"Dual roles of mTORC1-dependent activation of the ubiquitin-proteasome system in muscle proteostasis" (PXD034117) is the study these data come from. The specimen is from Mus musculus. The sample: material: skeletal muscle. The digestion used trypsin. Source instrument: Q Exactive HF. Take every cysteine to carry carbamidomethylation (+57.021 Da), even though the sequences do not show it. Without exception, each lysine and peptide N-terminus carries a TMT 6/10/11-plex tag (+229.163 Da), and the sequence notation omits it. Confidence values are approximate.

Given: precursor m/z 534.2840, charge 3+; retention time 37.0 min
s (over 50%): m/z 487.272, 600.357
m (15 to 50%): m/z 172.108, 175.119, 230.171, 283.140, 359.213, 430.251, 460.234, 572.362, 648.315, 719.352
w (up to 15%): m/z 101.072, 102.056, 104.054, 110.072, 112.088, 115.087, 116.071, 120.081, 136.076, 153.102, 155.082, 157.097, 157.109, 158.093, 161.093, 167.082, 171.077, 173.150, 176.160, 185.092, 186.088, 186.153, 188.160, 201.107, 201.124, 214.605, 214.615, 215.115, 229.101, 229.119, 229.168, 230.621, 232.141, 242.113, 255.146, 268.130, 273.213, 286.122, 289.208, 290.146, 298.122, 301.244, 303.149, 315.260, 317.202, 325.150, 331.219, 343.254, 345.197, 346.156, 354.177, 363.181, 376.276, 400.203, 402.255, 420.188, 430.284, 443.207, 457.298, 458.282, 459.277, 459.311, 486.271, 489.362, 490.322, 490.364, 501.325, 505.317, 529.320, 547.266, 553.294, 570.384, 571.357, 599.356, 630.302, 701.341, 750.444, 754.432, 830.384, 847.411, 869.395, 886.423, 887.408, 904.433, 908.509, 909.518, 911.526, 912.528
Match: EAGLPGQATSPMGR
P(correct): 0.99
Close rivals: none
PTMs: only the fixed ones; Elemental formula: C64[13C]4H114N19[15N]O22S; Intensity explained: 75%; Backbone bonds with an ion: 13 of 13; Protein match: Atypical kinase COQ8A, mitochondrial (Coq8a, Q60936); Position in protein: 124-137; Taxon: Mus musculus; Observed mass: 1599.830 Da; Residues whose order the peaks leave open: none
What each peak is: 101.072 -> immonium Q | 102.056 -> immonium E | 104.054 -> immonium M | 112.088 -> immonium R-NH3 | 155.082 -> internal PG | 157.097 -> internal SP-CO | 157.109 -> y1-H2O | 158.093 -> y1-NH3 | 167.082 -> internal SP-H2O | 175.119 -> y1 | 185.092 -> internal SP | 186.088 -> internal GQ | 201.107 -> internal PM-CO | 215.115 -> y2-NH3 | 229.101 -> internal PM | 230.171 -> whole tag | 230.621 -> y4++ | 232.141 -> y2 | 283.140 -> internal PGQ | 286.122 -> internal PMG | 331.219 -> a1 | 346.156 -> y3-NH3 | 354.177 -> internal PGQA | 359.213 -> b1 | 363.181 -> y3 | 402.255 -> a2 | 430.251 -> b2 | 443.207 -> y4-NH3 | 459.277 -> a3 | 460.234 -> y4 | 487.272 -> b3 | 547.266 -> y5 | 572.362 -> a4 | 600.357 -> b4 | 630.302 -> y6-H2O | 648.315 -> y6 | 701.341 -> y7-H2O | 719.352 -> y7 | 754.432 -> b6 | 830.384 -> y8-NH3 | 847.411 -> y8 | 886.423 -> y9-H2O | 887.408 -> y9-NH3 | 904.433 -> y9